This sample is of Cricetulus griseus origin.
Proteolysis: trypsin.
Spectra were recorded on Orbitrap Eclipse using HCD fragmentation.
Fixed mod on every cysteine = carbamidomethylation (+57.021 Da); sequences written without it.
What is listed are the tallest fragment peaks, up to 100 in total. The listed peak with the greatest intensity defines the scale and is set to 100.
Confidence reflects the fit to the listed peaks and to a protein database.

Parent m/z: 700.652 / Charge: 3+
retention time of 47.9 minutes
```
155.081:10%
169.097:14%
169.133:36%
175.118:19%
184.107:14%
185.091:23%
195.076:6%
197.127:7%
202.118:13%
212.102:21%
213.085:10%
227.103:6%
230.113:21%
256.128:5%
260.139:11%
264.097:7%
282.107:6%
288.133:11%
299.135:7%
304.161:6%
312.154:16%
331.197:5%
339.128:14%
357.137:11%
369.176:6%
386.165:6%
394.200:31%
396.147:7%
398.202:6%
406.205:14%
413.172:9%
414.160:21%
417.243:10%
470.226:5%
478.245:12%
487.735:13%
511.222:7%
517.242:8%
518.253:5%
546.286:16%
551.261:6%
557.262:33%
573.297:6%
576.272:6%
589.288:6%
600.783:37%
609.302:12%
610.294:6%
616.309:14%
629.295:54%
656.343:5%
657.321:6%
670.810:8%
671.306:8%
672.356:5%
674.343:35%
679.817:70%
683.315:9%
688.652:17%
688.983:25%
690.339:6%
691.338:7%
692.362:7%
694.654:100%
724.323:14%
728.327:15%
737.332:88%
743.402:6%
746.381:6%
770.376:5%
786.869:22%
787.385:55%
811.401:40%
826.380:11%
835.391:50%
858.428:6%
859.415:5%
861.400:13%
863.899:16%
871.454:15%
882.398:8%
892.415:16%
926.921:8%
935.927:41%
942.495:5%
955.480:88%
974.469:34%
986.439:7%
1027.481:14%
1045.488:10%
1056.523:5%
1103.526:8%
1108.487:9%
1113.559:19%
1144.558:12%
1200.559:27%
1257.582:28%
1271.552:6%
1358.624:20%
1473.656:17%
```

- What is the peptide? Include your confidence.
  1) QTSGGPVDTGPEYHQELER (prob. 90%)

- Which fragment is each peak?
  GP internal	155.081
PV-CO internal	169.133
y1	175.118
PV internal	197.127
a2	202.118
b2-H2O	212.102
b2-NH3	213.085
PE internal	227.103
b2	230.113
TGP internal	256.128
b3-H2O	299.135
y2	304.161
PVD internal	312.154
b4-NH3	357.137
GPVD internal	369.176
y6^2+	406.205
b5-H2O	413.172
b5-NH3	414.160
y3	417.243
PVDTG internal	470.226
y7^2+	487.735
y4	546.286
y9^2+	600.783
b7-H2O	609.302
y10^2+	629.295
y5-NH3	657.321
y11-H2O^2+	670.810
y11-NH3^2+	671.306
y5	674.343
y11^2+	679.817
precursor-H2O^3+	694.654
b8-H2O	724.323
y12-H2O^2+	728.327
y12^2+	737.332
y13^2+	786.869
y6	811.401
y14-H2O^2+	826.380
y14^2+	835.391
y15^2+	863.899
b10-H2O	882.398
y16^2+	892.415
y17-H2O^2+	926.921
y17^2+	935.927
y7	974.469
b12-H2O	1108.487
y9	1200.559
y10	1257.582
b13-H2O	1271.552
y11	1358.624
y12	1473.656
Further peaks fit a co-eluting peptide: VKDMAAPGTSSVPAPTAGNAEK (3+, m/z 700.35): y5 518.253, y6 589.288, b6 616.309, y7 690.339, y9 858.428, y10 955.480, b11 1045.488, b12 1144.558